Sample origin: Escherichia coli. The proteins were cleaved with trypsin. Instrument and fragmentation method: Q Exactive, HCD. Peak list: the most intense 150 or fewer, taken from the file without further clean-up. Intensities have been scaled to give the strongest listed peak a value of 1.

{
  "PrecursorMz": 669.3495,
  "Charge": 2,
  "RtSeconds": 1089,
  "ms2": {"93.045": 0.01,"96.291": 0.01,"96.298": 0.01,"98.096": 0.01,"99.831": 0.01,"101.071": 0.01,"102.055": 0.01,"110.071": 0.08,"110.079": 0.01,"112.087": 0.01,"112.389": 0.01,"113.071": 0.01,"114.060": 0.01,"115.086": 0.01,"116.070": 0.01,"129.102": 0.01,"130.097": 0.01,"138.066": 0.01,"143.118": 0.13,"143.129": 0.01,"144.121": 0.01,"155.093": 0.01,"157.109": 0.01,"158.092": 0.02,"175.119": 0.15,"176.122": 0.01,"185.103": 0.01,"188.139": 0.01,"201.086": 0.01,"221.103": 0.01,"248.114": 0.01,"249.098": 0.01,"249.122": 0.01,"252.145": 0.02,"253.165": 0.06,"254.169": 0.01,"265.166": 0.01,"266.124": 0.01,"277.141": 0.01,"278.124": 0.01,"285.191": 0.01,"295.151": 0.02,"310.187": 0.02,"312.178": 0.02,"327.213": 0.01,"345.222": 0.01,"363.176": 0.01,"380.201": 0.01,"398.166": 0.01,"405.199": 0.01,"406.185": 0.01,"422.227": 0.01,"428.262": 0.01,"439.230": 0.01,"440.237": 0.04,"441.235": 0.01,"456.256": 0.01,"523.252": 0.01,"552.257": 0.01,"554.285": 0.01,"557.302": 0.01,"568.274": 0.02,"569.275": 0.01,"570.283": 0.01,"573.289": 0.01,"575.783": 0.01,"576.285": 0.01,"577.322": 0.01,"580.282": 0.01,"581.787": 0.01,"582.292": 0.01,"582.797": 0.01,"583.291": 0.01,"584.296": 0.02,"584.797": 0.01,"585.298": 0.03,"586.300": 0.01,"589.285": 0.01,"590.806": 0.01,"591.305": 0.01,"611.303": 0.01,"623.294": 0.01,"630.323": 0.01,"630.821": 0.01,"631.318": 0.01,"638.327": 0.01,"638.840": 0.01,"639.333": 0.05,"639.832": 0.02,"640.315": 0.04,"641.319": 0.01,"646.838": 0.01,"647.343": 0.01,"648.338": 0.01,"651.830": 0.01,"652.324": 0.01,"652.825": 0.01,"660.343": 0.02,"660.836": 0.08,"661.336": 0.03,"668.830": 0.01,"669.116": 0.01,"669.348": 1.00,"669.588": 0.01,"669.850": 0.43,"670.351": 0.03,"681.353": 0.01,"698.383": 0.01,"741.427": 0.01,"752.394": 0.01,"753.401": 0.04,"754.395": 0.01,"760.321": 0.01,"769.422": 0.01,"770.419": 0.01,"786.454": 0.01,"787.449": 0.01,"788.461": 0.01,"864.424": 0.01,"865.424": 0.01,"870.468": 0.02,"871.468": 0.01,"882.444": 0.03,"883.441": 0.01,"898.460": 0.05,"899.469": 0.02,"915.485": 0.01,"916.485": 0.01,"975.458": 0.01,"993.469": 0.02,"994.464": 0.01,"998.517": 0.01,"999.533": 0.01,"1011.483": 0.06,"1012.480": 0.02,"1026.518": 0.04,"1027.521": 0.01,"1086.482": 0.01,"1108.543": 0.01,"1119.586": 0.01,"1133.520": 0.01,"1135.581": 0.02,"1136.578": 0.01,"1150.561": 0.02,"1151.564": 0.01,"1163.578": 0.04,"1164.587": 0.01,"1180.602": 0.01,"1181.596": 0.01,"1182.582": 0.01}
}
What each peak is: y1 175.119, y2 312.178, y3 440.237, y5 640.315, y6 753.401, y7 882.444, y8 1011.483, y9^2+ 584.296, b2 327.213, b3 456.256, b4 585.298, b5 698.383, b6 769.422, b7 898.460, b8 1026.518, b9 1163.578, b9^2+ 582.292, y1-H2O 157.109, y1-NH3 158.092, y2-NH3 295.151, y3-H2O 422.227, y4-NH3 552.257, y5-NH3 623.294, y7-H2O 864.424, y8-H2O 993.469, y9-NH3 1150.561, y9-NH3^2+ 575.783, b2-NH3 310.187, b3-NH3 439.230, b4-NH3 568.274, b5-NH3 681.353, b6-NH3 752.394, b9-H2O^2+ 573.289, a1 143.118, a3 428.262, a4 557.302, a6 741.427, a7 870.468, a9 1135.581, parent-H2O^2+ 660.343, parent-NH3^2+ 660.836, parent^2+ 669.348, int(AE) 201.086, int(QH) 266.124, immonium Q 101.071, immonium E 102.055, immonium H 110.071, immonium R-NH3 112.087, a1 13C 144.121, y1 13C 176.122, b4-NH3 13C 569.275, b4-NH3 13C2 570.283, y9-NH3^2+ 13C 576.285, b9^2+ 13C 582.797, y9^2+ 13C 584.797, b4 13C 586.300, y5 13C 641.319, parent-NH3^2+ 13C 661.336, parent^2+ 13C 669.850, parent^2+ 13C2 670.351, b6 13C 770.419, y7-H2O 13C 865.424, a7 13C 871.468, y7 13C 883.441, b7 13C 899.469, y8 13C 1012.480, b8 13C 1027.521, a9 13C 1136.578, y9-NH3 13C 1151.564, b9 13C 1164.587
Best match: [Carbamidomethyl]-LREEIAEQHR
How sure: high, 85%
Molecular formula: C55H92N20O19 | Calculated monoisotopic mass: 1336.6848 Da | Mass error: -0.2 ppm | Matched intensity: 83% | Cleavages seen: 9 of 9 | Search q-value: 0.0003 | Taxon: Escherichia coli | Order taken from the database: none